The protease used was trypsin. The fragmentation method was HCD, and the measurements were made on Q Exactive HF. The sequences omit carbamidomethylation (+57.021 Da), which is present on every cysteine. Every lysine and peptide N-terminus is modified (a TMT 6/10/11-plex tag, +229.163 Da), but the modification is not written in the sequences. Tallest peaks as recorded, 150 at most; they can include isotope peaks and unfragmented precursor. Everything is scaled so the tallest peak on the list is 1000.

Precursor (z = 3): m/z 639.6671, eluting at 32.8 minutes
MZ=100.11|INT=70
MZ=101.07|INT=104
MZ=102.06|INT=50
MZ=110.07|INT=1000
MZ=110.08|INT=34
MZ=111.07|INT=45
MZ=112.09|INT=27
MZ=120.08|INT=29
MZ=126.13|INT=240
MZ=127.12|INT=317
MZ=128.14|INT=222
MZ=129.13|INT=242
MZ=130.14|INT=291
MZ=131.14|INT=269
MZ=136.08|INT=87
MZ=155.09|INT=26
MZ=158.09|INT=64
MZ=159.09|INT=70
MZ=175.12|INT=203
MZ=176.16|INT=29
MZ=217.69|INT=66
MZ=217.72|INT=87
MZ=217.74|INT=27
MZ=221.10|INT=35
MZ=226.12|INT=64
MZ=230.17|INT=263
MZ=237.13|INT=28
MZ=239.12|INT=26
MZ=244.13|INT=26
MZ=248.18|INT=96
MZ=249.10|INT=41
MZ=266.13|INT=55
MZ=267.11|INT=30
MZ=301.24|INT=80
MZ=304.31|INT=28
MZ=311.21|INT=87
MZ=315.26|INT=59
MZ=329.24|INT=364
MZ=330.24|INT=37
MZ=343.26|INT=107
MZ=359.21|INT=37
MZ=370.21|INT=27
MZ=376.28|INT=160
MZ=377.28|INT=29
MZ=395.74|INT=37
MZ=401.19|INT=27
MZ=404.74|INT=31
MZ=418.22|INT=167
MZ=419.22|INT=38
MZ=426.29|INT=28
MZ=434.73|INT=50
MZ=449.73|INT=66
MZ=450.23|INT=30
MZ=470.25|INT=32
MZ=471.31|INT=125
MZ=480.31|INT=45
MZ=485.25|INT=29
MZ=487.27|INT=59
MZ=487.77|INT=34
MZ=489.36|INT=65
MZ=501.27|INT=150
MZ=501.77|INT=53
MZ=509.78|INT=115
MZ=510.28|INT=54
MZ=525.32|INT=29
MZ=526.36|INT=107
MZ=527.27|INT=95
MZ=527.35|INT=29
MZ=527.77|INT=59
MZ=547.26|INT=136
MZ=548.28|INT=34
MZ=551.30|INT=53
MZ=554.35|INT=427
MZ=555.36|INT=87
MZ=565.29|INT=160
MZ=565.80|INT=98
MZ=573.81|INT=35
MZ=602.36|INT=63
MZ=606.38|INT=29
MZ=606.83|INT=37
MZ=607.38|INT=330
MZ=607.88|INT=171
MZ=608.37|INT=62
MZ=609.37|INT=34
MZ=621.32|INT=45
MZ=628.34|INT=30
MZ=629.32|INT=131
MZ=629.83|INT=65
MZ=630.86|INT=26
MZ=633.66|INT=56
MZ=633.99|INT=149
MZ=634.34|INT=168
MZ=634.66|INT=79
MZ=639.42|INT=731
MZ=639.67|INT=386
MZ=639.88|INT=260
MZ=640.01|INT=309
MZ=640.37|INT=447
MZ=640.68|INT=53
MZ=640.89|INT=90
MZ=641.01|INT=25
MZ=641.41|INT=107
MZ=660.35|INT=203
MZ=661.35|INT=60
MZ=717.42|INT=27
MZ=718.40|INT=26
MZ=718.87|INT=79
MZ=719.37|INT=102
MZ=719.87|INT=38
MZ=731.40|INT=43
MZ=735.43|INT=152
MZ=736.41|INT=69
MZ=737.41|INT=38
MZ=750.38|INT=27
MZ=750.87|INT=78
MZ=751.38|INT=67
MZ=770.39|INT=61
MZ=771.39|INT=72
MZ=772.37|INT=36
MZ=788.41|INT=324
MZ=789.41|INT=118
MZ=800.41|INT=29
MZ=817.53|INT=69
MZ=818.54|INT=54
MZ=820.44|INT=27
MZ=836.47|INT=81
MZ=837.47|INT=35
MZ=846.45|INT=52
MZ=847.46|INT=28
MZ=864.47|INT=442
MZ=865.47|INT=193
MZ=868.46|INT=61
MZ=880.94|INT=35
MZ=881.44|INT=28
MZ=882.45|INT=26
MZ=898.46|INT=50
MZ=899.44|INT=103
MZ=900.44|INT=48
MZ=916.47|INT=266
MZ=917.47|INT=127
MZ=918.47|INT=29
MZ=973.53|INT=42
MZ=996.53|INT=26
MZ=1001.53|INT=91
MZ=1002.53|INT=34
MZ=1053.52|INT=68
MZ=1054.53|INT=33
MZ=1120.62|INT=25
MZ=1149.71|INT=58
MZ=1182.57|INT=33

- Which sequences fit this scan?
  LQYTEHQQLEGWR, almost certain, 99%

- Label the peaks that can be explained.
  * 110.07 = imm. H
* 864.47 = b5
* 788.41 = y6
* 127.12 = reporter
* 130.14 = reporter
* 131.14 = reporter
* 916.47 = y7
* 230.17 = tag ion
* 129.13 = reporter
* 126.13 = reporter
* 128.14 = reporter
* 175.12 = y1
* 660.35 = y5
* 865.47 = b5 isotope
* 418.22 = y3
* 565.29 = b7++
* 735.43 = b4
* 501.27 = b6++
* 633.99 = parent-NH3+++
* 547.26 = y4
* 629.32 = b8++
* 917.47 = y7 isotope
* 471.31 = b2
* 789.41 = y6 isotope
* 343.26 = b1
* 101.07 = imm. Q
* 899.44 = y7-NH3
* 565.80 = b7++ isotope
* 527.27 = y8++
* 1001.53 = b6
* 136.08 = imm. Y
* 836.47 = a5
* 771.39 = y6-NH3
* 159.09 = imm. W
* 1053.52 = y8
* 449.73 = y7-H2O++
* 629.83 = b8++ isotope
* 158.09 = y1-NH3
* 770.39 = y6-H2O
* 661.35 = y5 isotope
* 527.77 = y8++ isotope
* 315.26 = a1
* 633.66 = parent-H2O+++
* 266.13 = internal HQ
* 501.77 = b6++ isotope
* 846.45 = b5-H2O
* 898.46 = y7-H2O
* 102.06 = imm. E
* 111.07 = imm. H isotope
* 973.53 = a6
* 249.10 = internal EH-H2O
* 419.22 = y3 isotope
* 837.47 = a5 isotope
* 1002.53 = b6 isotope
* 1182.57 = y9
* 1054.53 = y8 isotope
* 267.11 = internal EH
* 450.23 = y7-H2O++ isotope
* 918.47 = y7 2nd isotope
* 606.38 = a3
* 847.46 = b5-H2O isotope
* 750.38 = b10++
* 401.19 = y3-NH3
* 717.42 = b4-H2O
* 370.21 = internal QQL
* 112.09 = imm. R-NH3
* 239.12 = internal EH-CO
* 718.40 = b4-NH3

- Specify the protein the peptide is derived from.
  RCG50655 (Tfcp2, A6KCK2), residues 129 to 141.

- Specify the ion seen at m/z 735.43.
  m/z 735.43 represents b4, namely the first 4 residues (LQYT), charge 1+.